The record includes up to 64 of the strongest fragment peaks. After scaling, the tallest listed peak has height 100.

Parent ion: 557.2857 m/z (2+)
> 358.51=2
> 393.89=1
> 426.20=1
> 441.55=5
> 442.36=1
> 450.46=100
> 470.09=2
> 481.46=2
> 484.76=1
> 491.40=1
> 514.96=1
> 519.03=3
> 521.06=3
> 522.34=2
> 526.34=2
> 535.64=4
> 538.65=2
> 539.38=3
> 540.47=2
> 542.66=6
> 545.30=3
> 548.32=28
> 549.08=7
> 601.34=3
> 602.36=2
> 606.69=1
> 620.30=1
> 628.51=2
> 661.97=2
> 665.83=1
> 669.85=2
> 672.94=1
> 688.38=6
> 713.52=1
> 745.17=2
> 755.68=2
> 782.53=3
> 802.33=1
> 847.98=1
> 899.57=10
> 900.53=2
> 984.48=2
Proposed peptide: LTPNSGPAGGSR
Match confidence: 90%
Alternatives: nothing close
Chemical formula: C45H76N16O17
Error: -0.5 ppm
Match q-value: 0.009
Precursor neutral mass: 1112.557 Da
Stretches of unproven order: L1-T2, P3-N4, G6-R12
Explained peaks: 450.46 (y10^2+) | 548.32 (parent-H2O^2+) | 601.34 (y7) | 688.38 (y8) | 899.57 (y10) | 900.53 (y10 M+1)

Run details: Organisms in this study: Acetobacterium wieringae and Anaerotignum neopropionicum DSM 3847. Protease used: trypsin. Data were collected with CID fragmentation on LTQ Orbitrap. Fragment m/z values are accurate only to about 0.5.